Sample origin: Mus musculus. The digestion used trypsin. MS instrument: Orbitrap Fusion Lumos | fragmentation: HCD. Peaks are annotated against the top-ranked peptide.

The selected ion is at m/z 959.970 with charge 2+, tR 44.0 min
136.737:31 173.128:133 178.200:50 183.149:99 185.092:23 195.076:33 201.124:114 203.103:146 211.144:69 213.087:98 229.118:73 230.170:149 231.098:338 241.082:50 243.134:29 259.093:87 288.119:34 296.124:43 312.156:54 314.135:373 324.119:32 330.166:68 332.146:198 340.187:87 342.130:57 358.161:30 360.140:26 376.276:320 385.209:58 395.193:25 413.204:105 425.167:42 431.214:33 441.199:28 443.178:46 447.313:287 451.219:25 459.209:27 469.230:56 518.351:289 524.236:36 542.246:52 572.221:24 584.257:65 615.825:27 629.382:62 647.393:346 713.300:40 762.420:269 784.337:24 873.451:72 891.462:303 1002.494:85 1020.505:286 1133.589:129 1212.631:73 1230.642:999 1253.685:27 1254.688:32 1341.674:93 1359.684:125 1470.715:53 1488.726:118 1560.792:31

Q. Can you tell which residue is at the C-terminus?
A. Lysine, symbol K.

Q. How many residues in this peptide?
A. A total of 15 residues.

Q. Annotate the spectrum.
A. 376.276 (y1); 447.313 (y2); 518.351 (y3); 647.393 (y4); 762.420 (y5); 891.462 (y6); 1020.505 (y7); 1133.589 (y8); 1230.642 (y9); 615.825 (y9^2+); 1359.684 (y10); 1488.726 (y11); 231.098 (b2); 332.146 (b3); 431.214 (b4); 629.382 (y4-H2O); 873.451 (y6-H2O); 1002.494 (y7-H2O); 1212.631 (y9-H2O); 1341.674 (y10-H2O); 1470.715 (y11-H2O); 213.087 (b2-H2O); 314.135 (b3-H2O); 413.204 (b4-H2O); 542.246 (b5-H2O); 203.103 (a2); 173.128 (int(TV-CO)); 183.149 (int(PL-CO)); 201.124 (int(TV)); 211.144 (int(PL)); 229.118 (int(VE)); 241.082 (int(EE-H2O)); 243.134 (int(LE)); 259.093 (int(EE)); 312.156 (int(ETV-H2O)); 330.166 (int(ETV)); 340.187 (int(EPL)); 358.161 (int(VEE)); 459.209 (int(ETVE)); 469.230 (int(EEPL)); 584.257 (int(PLEED)); 713.300 (int(PLEEDE)); 230.170 (whole tag)

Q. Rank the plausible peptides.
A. TETVEEPLEEDEAAK[TMT6plex], confident